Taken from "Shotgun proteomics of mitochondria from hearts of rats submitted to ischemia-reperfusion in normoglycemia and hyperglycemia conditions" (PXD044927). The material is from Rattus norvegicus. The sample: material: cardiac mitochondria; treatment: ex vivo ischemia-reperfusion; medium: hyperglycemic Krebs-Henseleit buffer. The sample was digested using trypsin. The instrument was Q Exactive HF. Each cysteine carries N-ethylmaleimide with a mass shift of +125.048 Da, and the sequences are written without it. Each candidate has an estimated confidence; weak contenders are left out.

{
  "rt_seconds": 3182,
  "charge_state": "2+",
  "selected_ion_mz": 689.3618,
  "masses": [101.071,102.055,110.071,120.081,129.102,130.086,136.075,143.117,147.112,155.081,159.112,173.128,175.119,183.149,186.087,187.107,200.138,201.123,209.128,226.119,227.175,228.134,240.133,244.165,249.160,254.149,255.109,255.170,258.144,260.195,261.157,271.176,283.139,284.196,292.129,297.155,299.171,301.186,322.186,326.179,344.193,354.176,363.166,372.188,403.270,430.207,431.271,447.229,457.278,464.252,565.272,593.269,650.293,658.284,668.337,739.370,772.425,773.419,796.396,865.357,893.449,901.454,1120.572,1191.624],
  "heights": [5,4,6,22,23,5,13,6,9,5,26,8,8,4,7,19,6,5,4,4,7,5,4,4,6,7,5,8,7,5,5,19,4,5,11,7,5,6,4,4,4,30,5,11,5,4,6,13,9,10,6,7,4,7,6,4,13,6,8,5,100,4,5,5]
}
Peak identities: 147.112 y1+ | 244.165 y2+ | 301.186 y3+ | 464.252 y4+ | 668.337 y6+ | 739.370 y7+ | 796.396 y8+ | 893.449 y9+ | 447.229 y9++ | 1120.572 y12+ | 187.107 b2+ | 258.144 b3+ | 372.188 b5+ | 129.102 y1-H2O+ | 130.086 y1-NH3+ | 240.133 b3-H2O+ | 297.155 b4-H2O+ | 354.176 b5-H2O+ | 159.112 a2+ | 344.193 a5+ | 155.081 int PG | 186.087 int AGG | 226.119 int PGA | 228.134 int VAG | 283.139 int PGAG | 299.171 int AGGI | 430.207 int PGAGF | 593.269 int PGAGFY | 120.081 imm(F) | 136.075 imm(Y)
Top candidate: SVAGGIPGAGFYGPK
Probability correct: 99%
Next best: n/a
Mods: none; Molecular formula: C64H96N16O18; Theoretical neutral mass: 1376.7089 Da; Intensity explained: 64%; Cleavages seen: 11 of 14; Protein's organism: Rattus norvegicus